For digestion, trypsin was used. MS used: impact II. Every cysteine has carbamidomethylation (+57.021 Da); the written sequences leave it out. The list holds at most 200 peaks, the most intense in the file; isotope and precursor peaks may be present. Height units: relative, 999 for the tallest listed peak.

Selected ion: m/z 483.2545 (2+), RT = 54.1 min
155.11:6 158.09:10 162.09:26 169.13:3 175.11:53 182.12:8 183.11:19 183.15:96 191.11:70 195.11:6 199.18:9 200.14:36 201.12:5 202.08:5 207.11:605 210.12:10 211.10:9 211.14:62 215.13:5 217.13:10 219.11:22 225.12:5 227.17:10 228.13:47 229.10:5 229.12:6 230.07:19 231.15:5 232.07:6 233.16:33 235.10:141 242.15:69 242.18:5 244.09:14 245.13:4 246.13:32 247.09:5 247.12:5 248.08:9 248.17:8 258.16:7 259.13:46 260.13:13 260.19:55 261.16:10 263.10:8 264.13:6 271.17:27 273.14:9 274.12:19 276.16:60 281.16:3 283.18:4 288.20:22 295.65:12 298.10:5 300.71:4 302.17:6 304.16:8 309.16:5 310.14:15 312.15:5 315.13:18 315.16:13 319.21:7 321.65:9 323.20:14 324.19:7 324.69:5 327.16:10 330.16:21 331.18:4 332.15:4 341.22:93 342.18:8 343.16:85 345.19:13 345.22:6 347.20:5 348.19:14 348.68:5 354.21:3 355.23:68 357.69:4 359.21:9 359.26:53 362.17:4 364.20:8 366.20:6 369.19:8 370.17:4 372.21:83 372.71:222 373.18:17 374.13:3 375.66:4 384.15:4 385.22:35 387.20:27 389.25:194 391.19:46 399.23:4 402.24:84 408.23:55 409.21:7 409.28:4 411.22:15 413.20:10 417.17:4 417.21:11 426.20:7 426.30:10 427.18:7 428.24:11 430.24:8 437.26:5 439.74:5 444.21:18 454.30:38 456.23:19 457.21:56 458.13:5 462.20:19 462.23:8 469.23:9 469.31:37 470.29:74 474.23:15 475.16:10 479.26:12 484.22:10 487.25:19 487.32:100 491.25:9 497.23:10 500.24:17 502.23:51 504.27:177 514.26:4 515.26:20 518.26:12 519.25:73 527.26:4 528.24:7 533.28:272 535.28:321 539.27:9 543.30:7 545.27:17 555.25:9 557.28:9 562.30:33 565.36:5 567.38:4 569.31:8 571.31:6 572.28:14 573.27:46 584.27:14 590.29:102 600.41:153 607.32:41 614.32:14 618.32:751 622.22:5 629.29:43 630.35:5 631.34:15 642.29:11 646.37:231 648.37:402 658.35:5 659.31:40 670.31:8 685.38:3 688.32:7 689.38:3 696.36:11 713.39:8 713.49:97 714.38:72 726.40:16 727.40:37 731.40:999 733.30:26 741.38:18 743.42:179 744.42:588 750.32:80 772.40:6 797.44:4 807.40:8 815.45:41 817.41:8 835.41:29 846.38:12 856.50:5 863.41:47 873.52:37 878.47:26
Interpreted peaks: y1 at 175.11; y2 at 276.16; y3 at 389.25; y4 at 504.27; y5 at 618.32; y6 at 731.40; y6^2 at 366.20; y7 at 878.47; y7^2 at 439.74; b2 at 235.10; b3 at 348.19; b4 at 462.23; y1-NH3 at 158.09; y2-H2O at 258.16; y2-NH3 at 259.13; y4-NH3 at 487.25; y6-H2O at 713.39; y6-NH3 at 714.38; y6-NH3^2 at 357.69; a2 at 207.11; internal DLT-H2O at 312.15; internal DLT at 330.16; internal LND at 343.16; internal NDLT at 444.21
Interpretation: SFLNDLTR - 90%
PTMs: none
Molecular formula: C42H68N12O14
Calculated mass: 964.4978 Da
Precursor error: -3.5 ppm
Matched intensity: 37%
Measured neutral mass: 964.494 Da